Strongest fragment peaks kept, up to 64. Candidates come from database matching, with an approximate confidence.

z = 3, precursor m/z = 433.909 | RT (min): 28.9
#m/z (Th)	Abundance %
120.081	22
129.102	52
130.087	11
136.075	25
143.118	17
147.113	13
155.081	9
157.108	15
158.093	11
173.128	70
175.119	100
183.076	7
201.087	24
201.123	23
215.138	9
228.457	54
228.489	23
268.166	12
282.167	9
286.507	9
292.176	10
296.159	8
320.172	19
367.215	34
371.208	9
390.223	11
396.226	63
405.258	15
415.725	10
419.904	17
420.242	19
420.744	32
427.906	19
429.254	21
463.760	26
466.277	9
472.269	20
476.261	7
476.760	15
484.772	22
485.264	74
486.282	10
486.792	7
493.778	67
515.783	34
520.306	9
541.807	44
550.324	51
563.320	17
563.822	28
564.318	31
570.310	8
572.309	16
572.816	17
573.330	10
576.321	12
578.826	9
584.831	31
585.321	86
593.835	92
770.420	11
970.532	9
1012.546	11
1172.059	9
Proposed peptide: (ac)-ASLEVSRSPRR [confident, 99%]
Modifications: acetylation on the N-terminus
Matched intensity: 57%
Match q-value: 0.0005
Species: Homo sapiens
Observed mass: 1298.705 Da
Assignments: 175.119 y1, 429.254 y7 2+, 493.778 y8 2+, 550.324 y9 2+, 367.215 y9 3+, 593.835 y10 2+, 396.226 y10 3+, 201.087 b2, 157.108 y1-H2O, 158.093 y1-NH3, 371.208 y6-NH3 2+, 420.744 y7-NH3 2+, 484.772 y8-H2O 2+, 485.264 y8-NH3 2+, 541.807 y9-NH3 2+, 584.831 y10-H2O 2+, 585.321 y10-NH3 2+, 183.076 b2-H2O, 296.159 b3-H2O, 427.906 p-H2O 3+, 173.128 SL-CO internal, 201.123 SL internal

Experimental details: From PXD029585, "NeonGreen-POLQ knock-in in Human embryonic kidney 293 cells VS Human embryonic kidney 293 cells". Sample: Homo sapiens. Experimental condition: strain: HEK-293T; material: nuclear extract; extract: mNeonGreen-Trap immunoprecipitation. The digest was prepared with trypsin. The peptide ions were fragmented by HCD; the mass spectrometer was Orbitrap Exploris 480.